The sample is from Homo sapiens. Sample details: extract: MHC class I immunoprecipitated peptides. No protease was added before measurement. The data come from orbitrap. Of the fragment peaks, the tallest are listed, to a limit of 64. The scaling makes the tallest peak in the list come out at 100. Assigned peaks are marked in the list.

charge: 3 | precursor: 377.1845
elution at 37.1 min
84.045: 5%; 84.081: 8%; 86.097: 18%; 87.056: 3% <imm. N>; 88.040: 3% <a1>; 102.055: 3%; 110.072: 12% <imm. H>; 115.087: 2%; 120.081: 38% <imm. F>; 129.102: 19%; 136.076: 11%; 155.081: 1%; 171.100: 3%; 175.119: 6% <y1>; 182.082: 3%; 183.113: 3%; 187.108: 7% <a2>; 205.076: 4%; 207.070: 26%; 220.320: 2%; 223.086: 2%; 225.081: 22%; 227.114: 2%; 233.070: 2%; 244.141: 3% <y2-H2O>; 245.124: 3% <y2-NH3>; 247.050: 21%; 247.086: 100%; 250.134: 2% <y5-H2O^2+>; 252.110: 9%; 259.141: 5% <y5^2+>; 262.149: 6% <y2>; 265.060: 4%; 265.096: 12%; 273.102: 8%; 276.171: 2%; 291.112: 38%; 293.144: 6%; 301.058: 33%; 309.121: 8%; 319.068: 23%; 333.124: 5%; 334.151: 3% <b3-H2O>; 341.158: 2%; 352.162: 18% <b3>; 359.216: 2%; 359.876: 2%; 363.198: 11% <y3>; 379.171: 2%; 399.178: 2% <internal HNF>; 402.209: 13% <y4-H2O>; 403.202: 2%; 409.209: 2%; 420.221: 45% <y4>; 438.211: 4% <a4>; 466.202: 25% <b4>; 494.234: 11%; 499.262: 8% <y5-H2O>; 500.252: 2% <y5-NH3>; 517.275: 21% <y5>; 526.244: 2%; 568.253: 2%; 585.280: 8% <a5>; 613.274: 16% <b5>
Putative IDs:
1) DVHNFPGTSR - very strong, 99%
Modifications: none; Formula: C48H72N16O16; Theoretical neutral mass: 1128.5312 Da; Precursor error: +0.4 ppm; Explained intensity: 38%; Observed mass: 1128.532 Da; Order taken from the database: D1-H3